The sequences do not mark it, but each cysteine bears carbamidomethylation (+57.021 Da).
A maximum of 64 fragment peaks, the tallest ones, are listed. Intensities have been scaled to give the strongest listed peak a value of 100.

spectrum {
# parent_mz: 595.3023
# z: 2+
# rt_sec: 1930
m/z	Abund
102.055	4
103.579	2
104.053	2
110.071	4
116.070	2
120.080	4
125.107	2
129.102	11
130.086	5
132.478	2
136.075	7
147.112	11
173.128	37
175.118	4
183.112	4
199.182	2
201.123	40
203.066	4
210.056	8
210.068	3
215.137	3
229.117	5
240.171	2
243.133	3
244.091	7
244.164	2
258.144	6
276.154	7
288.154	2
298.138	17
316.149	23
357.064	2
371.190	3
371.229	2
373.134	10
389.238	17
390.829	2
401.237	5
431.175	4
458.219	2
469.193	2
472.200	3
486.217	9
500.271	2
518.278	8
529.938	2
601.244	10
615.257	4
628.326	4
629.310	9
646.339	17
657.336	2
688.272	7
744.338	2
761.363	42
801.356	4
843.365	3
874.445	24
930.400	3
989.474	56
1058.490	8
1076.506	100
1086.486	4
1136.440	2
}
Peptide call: ISDIDQELEK (confident)
Modified residues: none; Elemental formula: C50H84N12O21; Monoisotopic mass: 1188.5874 Da; Error: +2.2 ppm; Matched intensity: 84%; Backbone bonds with an ion: 9 of 9; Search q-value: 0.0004; From protein: Tropomyosin-2-like (LOC116287308, A0A6P8H2K8); Measured neutral mass: 1188.590 Da
Peak identities: Imm-E at 102.055, y1-H2O at 129.102, y1-NH3 at 130.086, y1 at 147.112, a2 at 173.128, b2-H2O at 183.112, b2 at 201.123, SD internal at 203.066, EL-CO internal at 215.137, DI internal at 229.117, EL internal at 243.133, DQ internal at 244.091, y2-H2O at 258.144, y2 at 276.154, a3 at 288.154, b3-H2O at 298.138, b3 at 316.149, QEL internal at 371.190, y3-H2O at 371.229, DQE internal at 373.134, y3 at 389.238, SDID internal at 431.175, DIDQ internal at 472.200, IDQE internal at 486.217, y4-H2O at 500.271, y4 at 518.278, y5-H2O at 628.326, y5-NH3 at 629.310, y5 at 646.339, y6-NH3 at 744.338, y6 at 761.363, b7 at 801.356, y7 at 874.445, y8 at 989.474, y9-H2O at 1058.490, y9 at 1076.506

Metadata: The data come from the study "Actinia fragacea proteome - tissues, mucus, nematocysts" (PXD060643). The specimen is from Actinia fragacea. SDT lysis with sonication (tissues homogenised), FASP with trypsin digestion, C18 desalting; nano-LC-MS/MS on PepMap C18 column, Q Exactive HF, positive mode, data-dependent top-15 acquisition. The digestion used trypsin. The instrument in this experiment was Q Exactive HF.